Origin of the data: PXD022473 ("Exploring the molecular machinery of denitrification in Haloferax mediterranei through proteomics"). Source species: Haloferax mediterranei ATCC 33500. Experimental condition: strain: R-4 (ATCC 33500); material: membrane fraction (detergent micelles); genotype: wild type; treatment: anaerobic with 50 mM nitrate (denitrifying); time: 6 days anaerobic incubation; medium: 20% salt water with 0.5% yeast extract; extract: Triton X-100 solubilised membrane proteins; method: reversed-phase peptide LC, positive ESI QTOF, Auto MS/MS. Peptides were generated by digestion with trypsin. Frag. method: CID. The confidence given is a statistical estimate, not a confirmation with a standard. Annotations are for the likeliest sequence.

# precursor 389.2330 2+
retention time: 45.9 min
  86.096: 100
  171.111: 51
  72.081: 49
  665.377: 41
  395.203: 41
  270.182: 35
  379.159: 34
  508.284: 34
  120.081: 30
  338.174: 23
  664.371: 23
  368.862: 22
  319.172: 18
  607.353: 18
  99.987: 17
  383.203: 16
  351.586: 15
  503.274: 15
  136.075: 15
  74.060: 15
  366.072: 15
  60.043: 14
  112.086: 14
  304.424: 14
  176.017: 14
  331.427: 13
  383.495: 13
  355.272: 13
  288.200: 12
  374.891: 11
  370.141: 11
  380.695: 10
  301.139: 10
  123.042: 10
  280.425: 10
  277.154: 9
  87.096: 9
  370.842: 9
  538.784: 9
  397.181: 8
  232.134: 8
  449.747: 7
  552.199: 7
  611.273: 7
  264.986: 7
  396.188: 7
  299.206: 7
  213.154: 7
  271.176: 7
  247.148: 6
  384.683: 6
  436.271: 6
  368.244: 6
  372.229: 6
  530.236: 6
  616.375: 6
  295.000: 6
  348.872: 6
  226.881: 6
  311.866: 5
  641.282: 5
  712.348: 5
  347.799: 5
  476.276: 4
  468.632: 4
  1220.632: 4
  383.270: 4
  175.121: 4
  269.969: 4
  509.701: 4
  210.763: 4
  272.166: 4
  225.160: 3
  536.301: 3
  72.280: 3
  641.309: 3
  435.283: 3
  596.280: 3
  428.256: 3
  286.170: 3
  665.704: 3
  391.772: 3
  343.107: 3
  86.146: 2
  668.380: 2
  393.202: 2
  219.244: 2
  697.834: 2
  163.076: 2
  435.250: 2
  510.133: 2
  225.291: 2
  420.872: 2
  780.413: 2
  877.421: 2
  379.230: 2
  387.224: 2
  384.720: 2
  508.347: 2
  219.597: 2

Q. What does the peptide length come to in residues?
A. It contains 7 residues.

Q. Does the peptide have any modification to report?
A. No.

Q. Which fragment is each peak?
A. 175.121 y1 +R, 395.203 y3 +GY, 508.284 y4 +L, 607.353 y5 +V, 664.371 y6 +G, 171.111 b2 +IG, 270.182 b3 +V, 383.270 b4 +L, 355.272 a4, 72.081 imm(V), 86.096 imm(L/I), 112.086 imm(R-NH3), 136.075 imm(Y)

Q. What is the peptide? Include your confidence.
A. IGVLGYR 0.95

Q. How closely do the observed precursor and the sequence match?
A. Theoretical m/z = 389.2345, thus error = -3.9 ppm.